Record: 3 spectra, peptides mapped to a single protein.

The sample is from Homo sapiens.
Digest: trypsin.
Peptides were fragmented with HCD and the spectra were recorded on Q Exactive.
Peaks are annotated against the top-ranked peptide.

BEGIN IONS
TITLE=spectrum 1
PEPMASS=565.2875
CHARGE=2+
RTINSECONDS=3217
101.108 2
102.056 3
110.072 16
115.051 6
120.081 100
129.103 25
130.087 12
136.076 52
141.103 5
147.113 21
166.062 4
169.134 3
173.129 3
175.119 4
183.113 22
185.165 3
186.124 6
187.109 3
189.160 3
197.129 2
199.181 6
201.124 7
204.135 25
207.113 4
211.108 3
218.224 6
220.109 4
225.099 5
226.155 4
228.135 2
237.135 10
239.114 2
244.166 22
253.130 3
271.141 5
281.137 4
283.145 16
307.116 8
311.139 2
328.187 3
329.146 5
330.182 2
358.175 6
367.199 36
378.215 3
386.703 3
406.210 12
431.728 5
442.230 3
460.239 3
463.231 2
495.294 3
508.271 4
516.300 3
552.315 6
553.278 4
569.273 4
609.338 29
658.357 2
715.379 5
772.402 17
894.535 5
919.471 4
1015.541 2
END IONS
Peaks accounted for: K immonium 101.108, F immonium 120.081, y1-H2O 129.103, y1-NH3 130.087, Y immonium 136.076, y1 147.113, a2 183.113, y2-H2O 186.124, y2-NH3 187.109, y2 204.135, b2 211.108, int. FY-CO 283.145, int. FY 311.139, a3 330.182, b3 358.175, y3 367.199, int. YK[GG]-CO 378.215, y5 2+ 386.703, int. YK[GG] 406.210, y6 2+ 460.239, int. K[GG]YG 463.231, int. FYK[GG] 553.278, int. YK[GG]Y 569.273, y4 609.338, y5 772.402, y6 919.471
Best match: [Gln->pyro-Glu]-QVFYK[GG]YGK, probability 0.99

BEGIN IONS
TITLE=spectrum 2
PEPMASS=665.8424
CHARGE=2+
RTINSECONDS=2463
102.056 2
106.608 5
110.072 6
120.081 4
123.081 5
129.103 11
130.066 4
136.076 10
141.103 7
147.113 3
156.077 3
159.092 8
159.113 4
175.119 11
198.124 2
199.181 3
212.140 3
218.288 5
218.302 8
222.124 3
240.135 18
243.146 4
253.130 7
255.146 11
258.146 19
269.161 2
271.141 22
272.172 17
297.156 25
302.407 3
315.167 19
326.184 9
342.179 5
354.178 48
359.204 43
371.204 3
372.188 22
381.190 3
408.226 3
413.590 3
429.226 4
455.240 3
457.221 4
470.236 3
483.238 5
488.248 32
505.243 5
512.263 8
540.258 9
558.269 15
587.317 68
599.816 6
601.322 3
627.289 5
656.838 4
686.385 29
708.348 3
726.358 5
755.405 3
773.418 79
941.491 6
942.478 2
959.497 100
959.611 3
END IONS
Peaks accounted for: a1 102.056, W immonium 159.092, y1 175.119, y2-NH3 255.146, y2 272.172, y3-NH3 342.179, b2-H2O 354.178, y3 359.204, b2 372.188, int. K[GG]W 429.226, y4-H2O 470.236, y4 488.248, b3-H2O 540.258, b3 558.269, y5 587.317, y9 2+ 601.322, b4-H2O 627.289, prec-H2O 2+ 656.838, y6 686.385, b5-H2O 726.358, y7-H2O 755.405, y7 773.418, y8-H2O 941.491, y8-NH3 942.478, y8 959.497
Best match: EK[GG]WSVVESPR, probability 0.99

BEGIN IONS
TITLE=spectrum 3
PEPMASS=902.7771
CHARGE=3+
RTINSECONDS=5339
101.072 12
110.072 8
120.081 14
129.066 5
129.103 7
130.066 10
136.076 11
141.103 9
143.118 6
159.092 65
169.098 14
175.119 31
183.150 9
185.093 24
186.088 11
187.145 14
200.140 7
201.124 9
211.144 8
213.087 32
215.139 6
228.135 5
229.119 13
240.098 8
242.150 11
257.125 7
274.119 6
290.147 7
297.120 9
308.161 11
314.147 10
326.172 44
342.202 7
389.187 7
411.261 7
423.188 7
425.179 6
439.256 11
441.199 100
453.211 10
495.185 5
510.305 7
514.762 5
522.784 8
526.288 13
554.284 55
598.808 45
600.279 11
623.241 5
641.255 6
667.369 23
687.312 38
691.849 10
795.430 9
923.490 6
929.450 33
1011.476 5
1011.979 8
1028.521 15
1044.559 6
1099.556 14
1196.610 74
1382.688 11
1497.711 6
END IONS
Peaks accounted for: Q immonium 101.072, F immonium 120.081, Y immonium 136.076, int. PA-CO 141.103, W immonium 159.092, int. PA 169.098, y1 175.119, int. PL-CO 183.150, a2 185.093, int. QG 186.088, int. LD-CO 201.124, int. PL 211.144, b2 213.087, int. LD 229.119, int. IQ 242.150, int. QQ 257.125, y2 290.147, b3-H2O 308.161, int. QQG 314.147, b3 326.172, int. LDI 342.202, b4-H2O 423.188, int. PLDI 439.256, b4 441.199, y3 453.211, int. PAVK[GG] 510.305, y7 2+ 514.762, a5 526.288, b5 554.284, y9 2+ 598.808, y4 600.279, b6 667.369, y5 687.312, y10 2+ 691.849, b7 795.430, b8 923.490, y6 929.450, y16-NH3 2+ 1011.979, y7 1028.521, y8 1099.556, y9 1196.610, y10 1382.688, y11 1497.711
Best match: DPLDIIQQGQTDWPAVK[GG]SFYDR, probability 0.99

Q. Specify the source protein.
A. Teneurin-2 (TENM2, Q9NT68).